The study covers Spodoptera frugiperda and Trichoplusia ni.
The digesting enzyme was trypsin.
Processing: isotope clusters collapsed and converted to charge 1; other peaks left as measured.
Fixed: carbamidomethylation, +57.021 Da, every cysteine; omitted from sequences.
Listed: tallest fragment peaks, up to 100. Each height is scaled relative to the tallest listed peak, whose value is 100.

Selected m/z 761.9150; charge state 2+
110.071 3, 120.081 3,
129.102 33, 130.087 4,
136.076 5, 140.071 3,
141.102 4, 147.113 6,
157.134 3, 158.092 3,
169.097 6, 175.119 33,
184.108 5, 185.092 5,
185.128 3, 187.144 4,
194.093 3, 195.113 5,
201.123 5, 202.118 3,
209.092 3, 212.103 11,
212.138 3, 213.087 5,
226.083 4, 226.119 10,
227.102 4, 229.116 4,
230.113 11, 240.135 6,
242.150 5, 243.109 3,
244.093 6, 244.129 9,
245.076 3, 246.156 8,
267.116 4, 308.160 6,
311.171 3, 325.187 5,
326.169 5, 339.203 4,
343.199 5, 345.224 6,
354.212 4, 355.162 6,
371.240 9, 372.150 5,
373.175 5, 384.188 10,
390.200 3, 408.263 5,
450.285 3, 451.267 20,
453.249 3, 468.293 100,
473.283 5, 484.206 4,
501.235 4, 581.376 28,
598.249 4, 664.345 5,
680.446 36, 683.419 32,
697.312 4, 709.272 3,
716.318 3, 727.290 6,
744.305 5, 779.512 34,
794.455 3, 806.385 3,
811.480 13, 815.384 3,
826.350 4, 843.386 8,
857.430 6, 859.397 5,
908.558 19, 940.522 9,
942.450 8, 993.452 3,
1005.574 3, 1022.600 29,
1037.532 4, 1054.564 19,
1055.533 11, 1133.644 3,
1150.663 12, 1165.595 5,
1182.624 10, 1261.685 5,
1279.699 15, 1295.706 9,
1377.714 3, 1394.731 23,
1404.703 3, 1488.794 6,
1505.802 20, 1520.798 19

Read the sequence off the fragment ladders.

For the precursor at m/z 761.9150 in charge state 2+, the neutral mass is 1521.815 Da.

y series, reading in from the C-terminus, initial value water plus a proton (19.018):
y1 175.119: +156.101 = R
y3 371.240: +196.121 = a gap that may be P + V (this step gives no order)
y4 468.293: +97.053 = P
y5 581.376: +113.083 = L/I
y6 680.446: +99.070 = V
y7 779.512: +99.066 = V
y8 908.558: +129.046 = E
y9 1022.600: +114.042 = N
y10 1150.663: +128.063 = Q
y11 1279.699: +129.036 = E
y12 1394.731: +115.032 = D
Interval from the last y ion to the full peptide (MH+): 128.09 = K

b series | from N-terminus | start H+ (1.007):
b2 244.129: +243.122 = a gap that may be D + K, or R + S (this step gives no order)
b3 373.175: +129.046 = E
b4 501.235: +128.060 = Q
b? 843.386: +342.151 = an unassigned stretch
b? 942.450: +99.064 = V
b? 1055.533: +113.083 = L/I

Together the steps give KDEQNEVVLP(196.121 Da)R, with each open stretch written as its mass. Each L may be isoleucine.

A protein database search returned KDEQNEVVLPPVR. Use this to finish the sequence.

- PV: calculated 196.121, observed 196.121
Calculated mass 1521.815 Da; observed 1521.815 Da.

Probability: 0.99
Assignments: 158.092 is y1-NH3 | 175.119 is y1 | 195.113 is int. PP | 226.083 is int. NE-H2O | 226.119 is b2-H2O | 227.102 is b2-NH3 | 243.109 is int. QN | 244.093 is int. NE | 244.129 is b2 | 245.076 is int. DE | 354.212 is y3-NH3 | 355.162 is b3-H2O | 371.240 is y3 | 372.150 is int. EQN | 373.175 is b3 | 450.285 is y4-H2O | 451.267 is y4-NH3 | 468.293 is y4 | 484.206 is b4-NH3 | 501.235 is b4 | 581.376 is y5 | 598.249 is b5-NH3 | 680.446 is y6 | 727.290 is b6-NH3 | 779.512 is y7 | 826.350 is b7-NH3 | 843.386 is b7 | 908.558 is y8 | 942.450 is b8 | 1005.574 is y9-NH3 | 1022.600 is y9 | 1037.532 is b9-H2O | 1055.533 is b9 | 1150.663 is y10 | 1261.685 is y11-H2O | 1279.699 is y11 | 1377.714 is y12-NH3 | 1394.731 is y12